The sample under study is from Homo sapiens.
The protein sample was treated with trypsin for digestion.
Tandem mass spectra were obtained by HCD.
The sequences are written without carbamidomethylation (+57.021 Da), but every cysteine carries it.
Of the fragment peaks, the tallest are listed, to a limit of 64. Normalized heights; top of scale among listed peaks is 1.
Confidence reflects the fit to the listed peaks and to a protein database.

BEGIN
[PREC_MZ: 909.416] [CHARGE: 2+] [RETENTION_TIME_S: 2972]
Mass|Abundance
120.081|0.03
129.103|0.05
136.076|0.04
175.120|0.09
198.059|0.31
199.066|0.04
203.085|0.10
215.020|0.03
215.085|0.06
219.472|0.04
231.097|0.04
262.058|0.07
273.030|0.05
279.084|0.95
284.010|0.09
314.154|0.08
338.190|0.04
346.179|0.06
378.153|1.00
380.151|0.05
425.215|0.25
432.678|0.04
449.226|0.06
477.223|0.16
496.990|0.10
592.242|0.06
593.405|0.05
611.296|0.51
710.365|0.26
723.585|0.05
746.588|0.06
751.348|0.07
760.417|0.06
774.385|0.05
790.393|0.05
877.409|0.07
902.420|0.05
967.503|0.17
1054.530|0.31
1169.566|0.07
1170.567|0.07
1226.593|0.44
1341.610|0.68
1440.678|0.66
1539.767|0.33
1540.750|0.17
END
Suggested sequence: MM(+15.99)VVDGDSGSIVWSYR (65%); M(+15.99)MVVDGDSGSIVWSYR (35%)
The doubt is over which residue is modified.
Measured neutral mass: 1816.817 Da
Marked peaks (first sequence): {"Y immonium": 136.076, "y1": 175.120, "b2-CH4SO": 215.085, "b2": 279.084, "b3-CH4SO": 314.154, "int. M(+15.99)VV": 346.179, "b3": 378.153, "y3": 425.215, "a4": 449.226, "b4": 477.223, "y4": 611.296, "y5": 710.365, "y8": 967.503, "y9": 1054.530, "y10": 1169.566, "y10 isotope": 1170.567, "y11": 1226.593, "y12": 1341.610, "y13": 1440.678}